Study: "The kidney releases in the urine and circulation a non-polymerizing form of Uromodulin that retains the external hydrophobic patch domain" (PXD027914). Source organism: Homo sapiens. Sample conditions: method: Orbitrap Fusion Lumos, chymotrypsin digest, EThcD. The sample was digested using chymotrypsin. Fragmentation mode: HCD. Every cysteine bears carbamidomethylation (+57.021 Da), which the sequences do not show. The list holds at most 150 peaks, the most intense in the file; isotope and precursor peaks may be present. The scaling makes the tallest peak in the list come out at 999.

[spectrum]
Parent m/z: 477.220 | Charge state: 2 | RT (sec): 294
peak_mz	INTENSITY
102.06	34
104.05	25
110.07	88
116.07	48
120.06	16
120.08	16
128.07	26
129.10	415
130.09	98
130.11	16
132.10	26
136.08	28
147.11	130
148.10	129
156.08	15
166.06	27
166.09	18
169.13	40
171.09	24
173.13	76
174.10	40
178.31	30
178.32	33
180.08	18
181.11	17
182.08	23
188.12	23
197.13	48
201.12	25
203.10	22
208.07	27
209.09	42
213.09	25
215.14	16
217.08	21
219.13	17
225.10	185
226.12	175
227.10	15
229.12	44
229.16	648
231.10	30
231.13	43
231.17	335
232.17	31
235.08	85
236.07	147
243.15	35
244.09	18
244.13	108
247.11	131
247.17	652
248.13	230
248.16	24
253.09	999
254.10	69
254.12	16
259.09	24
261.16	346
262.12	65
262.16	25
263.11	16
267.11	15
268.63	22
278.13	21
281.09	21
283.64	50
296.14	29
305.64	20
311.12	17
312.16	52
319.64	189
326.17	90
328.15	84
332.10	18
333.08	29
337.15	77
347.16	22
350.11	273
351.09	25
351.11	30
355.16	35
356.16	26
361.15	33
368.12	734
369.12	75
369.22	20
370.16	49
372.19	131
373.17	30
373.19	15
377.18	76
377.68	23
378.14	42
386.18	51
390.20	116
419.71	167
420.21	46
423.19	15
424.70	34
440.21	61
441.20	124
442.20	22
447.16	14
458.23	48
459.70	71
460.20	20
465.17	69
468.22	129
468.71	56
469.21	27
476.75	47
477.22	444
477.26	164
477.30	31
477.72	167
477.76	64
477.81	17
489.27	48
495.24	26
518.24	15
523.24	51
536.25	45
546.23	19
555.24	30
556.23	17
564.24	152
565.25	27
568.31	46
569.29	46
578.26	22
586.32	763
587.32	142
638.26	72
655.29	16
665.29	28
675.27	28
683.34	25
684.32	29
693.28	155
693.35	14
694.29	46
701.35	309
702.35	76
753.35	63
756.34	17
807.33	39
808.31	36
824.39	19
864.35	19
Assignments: y1 = 147.11; y2 = 261.16; y3 = 390.20; y4 = 489.27; y5 = 586.32; y6 = 701.35; y7++ = 419.71; b2 = 253.09; b3 = 368.12; b4 = 465.17; b5 = 564.24; b6 = 693.28; b7 = 807.33; y1-H2O = 129.10; y1-NH3 = 130.09; y2-H2O = 243.15; y2-NH3 = 244.13; y3-H2O = 372.19; y3-NH3 = 373.17; y5-H2O = 568.31; y5-NH3 = 569.29; y6-H2O = 683.34; y6-NH3 = 684.32; b2-H2O = 235.08; b3-H2O = 350.11; b4-H2O = 447.16; b5-H2O = 546.23; b6-H2O = 675.27; a2 = 225.10; a5 = 536.25; a6 = 665.29; prec-H2O++ = 468.22; prec++ = 477.22; int PV-CO = 169.13; int PV = 197.13; int VE-CO = 201.12; int DP = 213.09; int VE = 229.12; int EN = 244.09; int DPV = 312.16; int PVE = 326.17; int PVEN = 440.21; int DPVE = 441.20; immonium E = 102.06; immonium H = 110.07; y1-H2O isotope = 130.11; b2 isotope = 254.10; y2 isotope = 262.16; b3-H2O isotope = 351.11; b3 isotope = 369.12; y3-H2O isotope = 373.19; y7++ isotope = 420.21; int DPVE isotope = 442.20; prec-H2O++ isotope = 468.71; prec++ isotope = 477.72; b5 isotope = 565.25; y5 isotope = 587.32; b6 isotope = 694.29; y6 isotope = 702.35
Candidates: {"DHDPVENK": "confident"}
Mods: none | Formula: C39H60N12O16 | Calculated mass: 952.4250 Da | Explained intensity: 59% | Backbone bonds with an ion: 7 of 7 | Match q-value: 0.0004 | Source protein: Pro-epidermal growth factor (EGF, P01133) | Position in protein: 518-525 | Taxon: Homo sapiens | Neutral mass: 952.425 Da | Specificity: one end was not made by the enzyme | Residues the ladder does not order: none